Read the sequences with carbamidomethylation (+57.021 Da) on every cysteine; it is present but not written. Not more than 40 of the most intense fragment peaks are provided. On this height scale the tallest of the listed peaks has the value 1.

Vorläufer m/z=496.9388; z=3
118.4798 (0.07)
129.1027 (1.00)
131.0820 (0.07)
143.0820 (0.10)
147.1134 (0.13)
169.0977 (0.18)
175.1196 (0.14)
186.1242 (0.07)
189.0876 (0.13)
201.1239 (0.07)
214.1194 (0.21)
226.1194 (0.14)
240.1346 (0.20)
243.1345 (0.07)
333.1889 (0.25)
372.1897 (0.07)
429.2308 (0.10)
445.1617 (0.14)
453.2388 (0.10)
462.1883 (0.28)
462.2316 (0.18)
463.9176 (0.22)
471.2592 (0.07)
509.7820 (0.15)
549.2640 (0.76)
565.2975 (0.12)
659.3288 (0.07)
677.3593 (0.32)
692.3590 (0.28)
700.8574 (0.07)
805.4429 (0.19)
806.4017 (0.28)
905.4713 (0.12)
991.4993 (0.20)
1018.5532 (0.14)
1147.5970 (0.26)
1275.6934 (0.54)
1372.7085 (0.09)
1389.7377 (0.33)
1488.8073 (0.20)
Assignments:
m/z 549.2640: y5+
m/z 1275.6934: y11+
m/z 1389.7377: y12+
m/z 677.3593: y6+
m/z 806.4017: y7+
m/z 1147.5970: y10+
m/z 333.1889: y3+
m/z 463.9176: y12+++
m/z 214.1194: b2+
m/z 1488.8073: p+
m/z 462.2316: y4+
m/z 509.7820: y9++
m/z 175.1196: y1+
m/z 1018.5532: y9+
m/z 905.4713: y8+
m/z 565.2975: y10-H2O++
m/z 453.2388: y8++
m/z 1372.7085: y12-NH3+
m/z 471.2592: b4+
m/z 243.1345: EL internal
m/z 372.1897: NKE internal
m/z 186.1242: a2+
Candidates, best first:
1. VNKELVEKSEASR 99%
PTMs: none | Mass error: +0.1 ppm | Matched intensity: 58% | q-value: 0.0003 | Measured neutral mass: 1487.795 Da | Order taken from the database: A11-S12

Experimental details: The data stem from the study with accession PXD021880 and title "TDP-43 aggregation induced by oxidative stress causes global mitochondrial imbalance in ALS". The sample originates from Mus musculus. Enzyme: trypsin. Which instrument? Q Exactive HF. The software merged each recognised isotope cluster into one peak at charge 1.